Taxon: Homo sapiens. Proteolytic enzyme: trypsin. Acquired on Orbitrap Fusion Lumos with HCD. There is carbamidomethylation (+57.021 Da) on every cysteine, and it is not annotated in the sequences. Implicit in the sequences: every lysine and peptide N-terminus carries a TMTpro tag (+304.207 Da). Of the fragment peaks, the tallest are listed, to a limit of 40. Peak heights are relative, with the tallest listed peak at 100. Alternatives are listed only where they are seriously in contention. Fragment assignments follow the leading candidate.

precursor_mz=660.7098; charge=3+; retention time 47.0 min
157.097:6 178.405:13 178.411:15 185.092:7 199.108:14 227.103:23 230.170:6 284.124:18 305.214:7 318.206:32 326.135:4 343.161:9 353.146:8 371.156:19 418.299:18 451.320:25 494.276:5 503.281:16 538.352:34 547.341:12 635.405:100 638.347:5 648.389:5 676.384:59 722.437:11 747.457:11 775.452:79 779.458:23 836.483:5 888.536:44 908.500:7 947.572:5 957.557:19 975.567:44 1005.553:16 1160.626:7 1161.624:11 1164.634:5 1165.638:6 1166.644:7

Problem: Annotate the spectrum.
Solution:
635.405,y3
775.452,b4
676.384,b3
888.536,b5
975.567,b6
538.352,y2
318.206,y3++
451.320,y1
779.458,y5
227.103,internal PE
957.557,b6-H2O
371.156,internal SPEG
418.299,b1
284.124,internal PEG
503.281,y7++
1005.553,y7
199.108,internal PE-CO
547.341,b2
722.437,y4
747.457,a4
185.092,internal SP
908.500,y6
305.214,whole tag
157.097,internal SP-CO
947.572,a6
494.276,y7-H2O++
648.389,a3

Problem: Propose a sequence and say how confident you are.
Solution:
1. IEEVLSPEGSPSK - very high

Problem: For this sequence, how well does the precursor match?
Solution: Calculation gives m/z 660.7097, hence an error of +0.2 ppm.

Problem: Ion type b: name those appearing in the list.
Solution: b1, b2, b3, b4, b5 and b6.